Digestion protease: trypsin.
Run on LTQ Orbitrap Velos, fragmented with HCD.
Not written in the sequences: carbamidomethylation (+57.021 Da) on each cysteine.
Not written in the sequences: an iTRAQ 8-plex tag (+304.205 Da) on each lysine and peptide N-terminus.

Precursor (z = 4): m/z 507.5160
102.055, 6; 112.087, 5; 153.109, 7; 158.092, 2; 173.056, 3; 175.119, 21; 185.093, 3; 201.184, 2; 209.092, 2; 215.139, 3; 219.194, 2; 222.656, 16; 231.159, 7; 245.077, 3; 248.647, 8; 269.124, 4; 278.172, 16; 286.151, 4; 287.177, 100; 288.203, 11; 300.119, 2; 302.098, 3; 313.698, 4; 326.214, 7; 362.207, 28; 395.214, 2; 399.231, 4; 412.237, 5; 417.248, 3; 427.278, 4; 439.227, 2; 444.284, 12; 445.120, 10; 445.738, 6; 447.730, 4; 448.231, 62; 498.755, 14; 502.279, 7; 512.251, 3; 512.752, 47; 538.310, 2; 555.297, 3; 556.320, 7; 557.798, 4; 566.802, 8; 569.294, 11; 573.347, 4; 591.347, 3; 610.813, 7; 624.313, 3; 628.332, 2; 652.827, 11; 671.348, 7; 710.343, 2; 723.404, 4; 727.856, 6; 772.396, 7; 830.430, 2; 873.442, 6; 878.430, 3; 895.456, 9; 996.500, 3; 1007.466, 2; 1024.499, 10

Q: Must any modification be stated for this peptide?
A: None.

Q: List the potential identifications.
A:
1. RFDGDELTTDERIR (very high)

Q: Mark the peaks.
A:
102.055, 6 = Imm-E; 112.087, 5 = Imm-R-NH3; 153.109, 7 = none; 158.092, 2 = y1-NH3+; 173.056, 3 = internal DG; 175.119, 21 = y1+; 185.093, 3 = none; 201.184, 2 = none; 209.092, 2 = none; 215.139, 3 = internal LT; 219.194, 2 = none; 222.656, 16 = y3++; 231.159, 7 = b1++; 245.077, 3 = internal DE; 248.647, 8 = none; 269.124, 4 = none; 278.172, 16 = y4-H2O++; 286.151, 4 = internal ER; 287.177, 100 = y4++; 288.203, 11 = y2+; 300.119, 2 = none; 302.098, 3 = internal GDE; 313.698, 4 = none; 326.214, 7 = none; 362.207, 28 = b3++; 395.214, 2 = y6++; 399.231, 4 = internal ERI; 412.237, 5 = none; 417.248, 3 = none; 427.278, 4 = y3-NH3+; 439.227, 2 = b5-H2O++; 444.284, 12 = none; 445.120, 10 = none; 445.738, 6 = y7++; 447.730, 4 = none; 448.231, 62 = b5++; 498.755, 14 = none; 502.279, 7 = y8++; 512.251, 3 = none; 512.752, 47 = b6++; 538.310, 2 = none; 555.297, 3 = none; 556.320, 7 = y4-NH3+; 557.798, 4 = y9-H2O++; 566.802, 8 = y9++; 569.294, 11 = b7++; 573.347, 4 = y4+; 591.347, 3 = b2-NH3+; 610.813, 7 = b8-H2O++; 624.313, 3 = y10++; 628.332, 2 = none; 652.827, 11 = y11++; 671.348, 7 = y5-NH3+; 710.343, 2 = y12++; 723.404, 4 = b3+; 727.856, 6 = b10++; 772.396, 7 = y6-NH3+; 830.430, 2 = none; 873.442, 6 = y7-NH3+; 878.430, 3 = b5-NH3+; 895.456, 9 = b5+; 996.500, 3 = a6+; 1007.466, 2 = b6-NH3+; 1024.499, 10 = b6+